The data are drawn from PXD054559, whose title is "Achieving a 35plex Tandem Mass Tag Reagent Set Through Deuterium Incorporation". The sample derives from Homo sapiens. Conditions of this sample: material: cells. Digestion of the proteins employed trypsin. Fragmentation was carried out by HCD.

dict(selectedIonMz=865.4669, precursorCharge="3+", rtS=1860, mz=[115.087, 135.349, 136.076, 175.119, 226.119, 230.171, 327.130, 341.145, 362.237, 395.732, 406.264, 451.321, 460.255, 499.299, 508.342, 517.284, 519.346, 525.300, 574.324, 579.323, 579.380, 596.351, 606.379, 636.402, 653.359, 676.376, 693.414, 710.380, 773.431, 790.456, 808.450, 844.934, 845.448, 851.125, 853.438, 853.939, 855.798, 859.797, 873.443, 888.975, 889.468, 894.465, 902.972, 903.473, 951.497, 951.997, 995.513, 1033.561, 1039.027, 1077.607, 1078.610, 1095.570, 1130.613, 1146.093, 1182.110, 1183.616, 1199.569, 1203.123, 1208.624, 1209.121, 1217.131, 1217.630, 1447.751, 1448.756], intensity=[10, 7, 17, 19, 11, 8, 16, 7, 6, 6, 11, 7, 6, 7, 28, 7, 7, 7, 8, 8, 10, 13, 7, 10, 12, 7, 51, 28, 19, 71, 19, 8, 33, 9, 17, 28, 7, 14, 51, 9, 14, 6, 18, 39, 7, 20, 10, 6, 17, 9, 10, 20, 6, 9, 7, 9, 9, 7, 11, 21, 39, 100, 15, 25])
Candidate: [TMTpro]-TLSSPSNRPSGETSVPPPPAVGR (99%)
Precursor error: +0.2 ppm
Explained intensity: 37%
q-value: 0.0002
Order not fixed by the main ion series: S6-R8, P9-E12, T13-S14, P19-G22
Fragment matches:
175.119 y1
499.299 y5
596.351 y6
395.732 y8²⁺
1077.607 y11
1447.751 y15
406.264 b1
519.346 b2
606.379 b3
693.414 b4
790.456 b5
574.324 b8²⁺
853.438 b14²⁺
902.972 b15²⁺
951.497 b16²⁺
579.323 y6-NH3
676.376 y7-NH3
773.431 y8-NH3
1130.613 b8-NH3
894.465 b15-NH3²⁺
859.797 prec-NH3³⁺
460.255 internal PPPPA
853.939 b14²⁺ 13C
1078.610 y11 13C
1448.756 y15 13C
Probable second peptide in the scan: [TMTpro]-GYQGYPGGDYSGGPQDGGAGK[TMTpro] (3+, m/z 866.09): y1 451.321, y2 508.342, b2 525.300, y3 579.380, y4 636.402, b3 653.359, b4 710.380, y6 808.450, b5 873.443, y8 1033.561, b9 1199.569